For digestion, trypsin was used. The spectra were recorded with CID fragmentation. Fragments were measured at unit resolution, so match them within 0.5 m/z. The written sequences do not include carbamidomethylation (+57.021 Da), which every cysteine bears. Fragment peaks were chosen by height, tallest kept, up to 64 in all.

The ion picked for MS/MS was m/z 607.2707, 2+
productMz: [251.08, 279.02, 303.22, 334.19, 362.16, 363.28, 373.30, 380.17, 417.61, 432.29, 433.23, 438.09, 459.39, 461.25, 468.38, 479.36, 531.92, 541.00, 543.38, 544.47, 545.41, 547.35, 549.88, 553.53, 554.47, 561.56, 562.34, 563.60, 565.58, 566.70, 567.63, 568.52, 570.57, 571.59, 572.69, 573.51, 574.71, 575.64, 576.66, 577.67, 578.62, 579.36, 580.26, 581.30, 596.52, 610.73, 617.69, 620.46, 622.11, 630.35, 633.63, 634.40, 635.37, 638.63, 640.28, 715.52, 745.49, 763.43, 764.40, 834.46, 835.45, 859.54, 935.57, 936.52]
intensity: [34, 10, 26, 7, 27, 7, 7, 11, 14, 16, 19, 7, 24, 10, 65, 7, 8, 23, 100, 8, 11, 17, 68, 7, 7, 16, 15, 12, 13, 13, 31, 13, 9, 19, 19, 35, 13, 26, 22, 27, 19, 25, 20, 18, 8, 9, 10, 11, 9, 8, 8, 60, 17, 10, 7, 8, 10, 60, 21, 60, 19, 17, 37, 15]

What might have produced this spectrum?
DYTAESDEKR, very high

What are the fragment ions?
y(9) 2+ (549.88), y(8) 2+ (468.38), y(6) (763.43), y(5) (634.40), y(7) (834.46), y(8) (935.57), a(2) (251.08), b(3)-H2O (362.16), y(2) (303.22), y(6) M+1 (764.40), b(4)-H2O (433.23), y(7) M+1 (835.45), y(5) M+1 (635.37), y(4) (547.35), y(3) (432.29), y(8) M+1 (936.52), b(3) (380.17), b(2) (279.02), y(6)-H2O 2+ (373.30), b(3)-H2O M+1 (363.28)

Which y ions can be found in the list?
y2, y3, y4, y5, y6, y7, y8 and y9.

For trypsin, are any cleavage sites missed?
1 (after K9).

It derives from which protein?
Protein Aster-B (Gramd1b, Q80TI0, Mus musculus), residues 725 to 734 (not unique: other genes encoding it, 2).

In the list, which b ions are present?
b2 and b3.